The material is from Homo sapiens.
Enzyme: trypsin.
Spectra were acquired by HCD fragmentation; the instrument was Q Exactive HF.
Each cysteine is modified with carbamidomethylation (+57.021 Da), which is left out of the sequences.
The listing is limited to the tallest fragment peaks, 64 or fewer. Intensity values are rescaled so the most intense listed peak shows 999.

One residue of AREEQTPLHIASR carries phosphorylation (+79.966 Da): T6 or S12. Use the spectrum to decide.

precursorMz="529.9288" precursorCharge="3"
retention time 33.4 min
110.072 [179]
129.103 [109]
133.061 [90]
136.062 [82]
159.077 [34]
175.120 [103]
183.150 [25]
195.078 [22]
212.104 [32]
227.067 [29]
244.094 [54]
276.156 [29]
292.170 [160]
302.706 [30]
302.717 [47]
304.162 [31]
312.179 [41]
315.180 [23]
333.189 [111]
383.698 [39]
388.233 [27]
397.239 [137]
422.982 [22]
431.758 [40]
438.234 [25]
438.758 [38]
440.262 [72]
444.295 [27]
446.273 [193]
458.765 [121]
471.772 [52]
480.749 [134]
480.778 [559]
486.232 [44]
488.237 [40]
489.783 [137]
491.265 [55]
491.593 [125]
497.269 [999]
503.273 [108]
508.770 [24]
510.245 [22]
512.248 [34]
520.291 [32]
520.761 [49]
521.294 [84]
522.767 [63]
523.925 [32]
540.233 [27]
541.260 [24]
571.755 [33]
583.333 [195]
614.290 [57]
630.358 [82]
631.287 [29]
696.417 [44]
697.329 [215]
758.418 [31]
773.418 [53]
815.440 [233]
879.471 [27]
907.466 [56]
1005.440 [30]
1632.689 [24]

Site = T6; peptide = AREEQT[Phospho]PLHIASR. What is seen for y5²⁺ at 292.170, y4 at 446.273 and y5 at 583.333 fits T6 and does not fit S12.

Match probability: 0.99
Ions assigned: 175.120 y1 | 333.189 y3 | 446.273 y4 | 583.333 y5 | 292.170 y5²⁺ | 696.417 y6 | 397.239 y7²⁺ | 486.232 b4 | 614.290 b5 | 1005.440 b8 | 571.755 b9²⁺ | 315.180 y3-H2O | 388.233 y7-H2O²⁺ | 438.758 y8-H3PO4²⁺ | 697.329 b6-H3PO4 | 907.466 b8-H3PO4 | 522.767 b9-H3PO4²⁺ | 497.269 parent-H3PO4³⁺ | 523.925 parent-H2O³⁺ | 159.077 internal AS | 110.072 imm(H)